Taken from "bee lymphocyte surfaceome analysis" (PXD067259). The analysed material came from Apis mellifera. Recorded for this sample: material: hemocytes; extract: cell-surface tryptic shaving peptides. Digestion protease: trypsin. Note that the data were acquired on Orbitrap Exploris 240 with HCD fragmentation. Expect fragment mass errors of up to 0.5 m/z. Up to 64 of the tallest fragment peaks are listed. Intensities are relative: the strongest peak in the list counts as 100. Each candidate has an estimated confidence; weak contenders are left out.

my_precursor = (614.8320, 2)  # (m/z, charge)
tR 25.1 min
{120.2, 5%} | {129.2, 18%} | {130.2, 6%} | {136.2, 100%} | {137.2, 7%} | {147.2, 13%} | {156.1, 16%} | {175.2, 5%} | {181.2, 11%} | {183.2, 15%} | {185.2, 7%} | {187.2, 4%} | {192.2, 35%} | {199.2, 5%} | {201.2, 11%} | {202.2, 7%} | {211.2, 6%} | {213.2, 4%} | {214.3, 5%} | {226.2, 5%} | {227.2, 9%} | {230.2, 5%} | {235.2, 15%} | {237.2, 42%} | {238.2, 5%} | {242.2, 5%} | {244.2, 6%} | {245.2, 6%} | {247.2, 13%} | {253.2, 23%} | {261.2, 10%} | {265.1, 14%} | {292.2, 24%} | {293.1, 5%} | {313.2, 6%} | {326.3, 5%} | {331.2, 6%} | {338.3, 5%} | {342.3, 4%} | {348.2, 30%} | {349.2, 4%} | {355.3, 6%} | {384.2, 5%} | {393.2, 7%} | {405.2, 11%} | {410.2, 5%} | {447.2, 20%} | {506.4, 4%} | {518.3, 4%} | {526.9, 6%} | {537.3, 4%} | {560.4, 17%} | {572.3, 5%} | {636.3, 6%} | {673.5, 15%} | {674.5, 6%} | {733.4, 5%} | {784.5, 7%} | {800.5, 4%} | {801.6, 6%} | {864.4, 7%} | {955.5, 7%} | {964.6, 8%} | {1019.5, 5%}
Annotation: 237.2 a2, 348.2 y3, 447.2 y4, 560.4 y5, 673.5 y6, 265.1 b2, 247.2 b2-18, 147.2 y1, 261.2 y2, 964.6 y8, 784.5 y7-17, 864.4 b7-17, 331.2 y3-17, 674.5 y6+i, 244.2 y2-17, 801.6 y7, 410.2 b3-18
Possible sequences:
1. YTYQILVSNK [0.99]
Chemical formula: C57H89N13O17
Calculated monoisotopic mass: 1227.6499 Da
Mass error: -0.4 ppm
Intensity explained: 32%
Cleavages seen: 8 of 9
Organism: Apis mellifera
Order not shown by the fragments: Y1-T2